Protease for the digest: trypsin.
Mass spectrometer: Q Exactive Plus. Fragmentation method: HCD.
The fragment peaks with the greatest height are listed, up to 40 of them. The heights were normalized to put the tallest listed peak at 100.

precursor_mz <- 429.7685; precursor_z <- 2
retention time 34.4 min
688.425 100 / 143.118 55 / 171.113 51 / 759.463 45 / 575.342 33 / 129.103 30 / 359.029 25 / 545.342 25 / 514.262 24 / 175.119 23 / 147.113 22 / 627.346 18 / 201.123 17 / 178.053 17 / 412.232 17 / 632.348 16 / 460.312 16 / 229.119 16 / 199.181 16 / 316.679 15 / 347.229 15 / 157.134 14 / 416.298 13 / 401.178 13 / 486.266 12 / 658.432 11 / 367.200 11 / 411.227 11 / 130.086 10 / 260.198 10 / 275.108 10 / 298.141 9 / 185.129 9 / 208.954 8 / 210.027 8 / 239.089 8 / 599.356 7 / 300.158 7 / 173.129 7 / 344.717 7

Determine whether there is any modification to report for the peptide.
Modifications to report: none.

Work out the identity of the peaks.
147.11  y1
260.20  y2
347.23  y3
460.31  y4
575.34  y5
688.43  y6
344.72  y6(2+)
759.46  y7
171.11  b2
129.10  y1-H2O
130.09  y1-NH3
143.12  a2
157.13  int(AI-CO)
173.13  int(LS-CO)
185.13  int(AI)
201.12  int(LS)
229.12  int(ID)
300.16  int(AID)

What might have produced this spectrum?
{"VAIDLSLK": "99%"}

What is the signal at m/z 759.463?
The ion at m/z 759.463 is y7, corresponding to the last 7 residues (AIDLSLK), charge 1+.